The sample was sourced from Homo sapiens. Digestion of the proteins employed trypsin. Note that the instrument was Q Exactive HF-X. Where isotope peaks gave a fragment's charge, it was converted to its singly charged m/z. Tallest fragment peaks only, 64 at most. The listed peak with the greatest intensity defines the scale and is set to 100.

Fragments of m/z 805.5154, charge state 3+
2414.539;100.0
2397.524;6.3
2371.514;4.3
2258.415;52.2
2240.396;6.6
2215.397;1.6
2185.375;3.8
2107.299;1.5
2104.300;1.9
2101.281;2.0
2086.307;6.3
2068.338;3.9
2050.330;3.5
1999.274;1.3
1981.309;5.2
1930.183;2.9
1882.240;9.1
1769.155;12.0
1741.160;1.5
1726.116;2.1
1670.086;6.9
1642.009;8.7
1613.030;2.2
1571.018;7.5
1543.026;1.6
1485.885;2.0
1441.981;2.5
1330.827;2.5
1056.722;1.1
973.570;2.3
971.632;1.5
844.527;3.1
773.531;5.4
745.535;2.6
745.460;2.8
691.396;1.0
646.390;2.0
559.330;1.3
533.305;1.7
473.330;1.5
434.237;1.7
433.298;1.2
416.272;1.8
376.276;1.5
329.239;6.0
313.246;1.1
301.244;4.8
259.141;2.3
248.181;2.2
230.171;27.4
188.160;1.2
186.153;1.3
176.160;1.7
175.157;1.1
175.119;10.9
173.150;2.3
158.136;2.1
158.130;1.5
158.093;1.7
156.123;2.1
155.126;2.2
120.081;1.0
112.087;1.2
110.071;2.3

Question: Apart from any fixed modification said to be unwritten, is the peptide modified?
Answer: Yes (a TMT 6/10/11-plex tag on the N-terminus, a TMT 6/10/11-plex tag on K3 and a TMT 6/10/11-plex tag on K7).

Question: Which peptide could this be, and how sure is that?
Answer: (+229.16)-VSK(+229.16)PTLK(+229.16)EVVIVSATR
Conf.: secure, 99%

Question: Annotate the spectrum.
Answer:
175.12 → y1
434.24 → y4
533.31 → y5
646.39 → y6
745.46 → y7
844.53 → y8
973.57 → y9
1330.83 → y10
1642.01 → y13
1999.27 → y14
2086.31 → y15
329.24 → b1
416.27 → b2
773.53 → b3
971.63 → b5
1441.98 → b7
1571.02 → b8
1670.09 → b9
1769.16 → b10
1882.24 → b11
1981.31 → b12
2068.34 → b13
158.09 → y1-NH3
259.14 → y2-NH3
2050.33 → b13-H2O
301.24 → a1
745.54 → a3
1543.03 → a8
1741.16 → a10
2414.54 → precursor
112.09 → imm. R-NH3
230.17 → intact tag

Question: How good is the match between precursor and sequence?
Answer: Calculated m/z: 805.5153; error: +0.1 ppm.

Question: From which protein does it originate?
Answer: Acetyl-CoA acetyltransferase, mitochondrial (ACAT1, P24752), residues 34 to 49.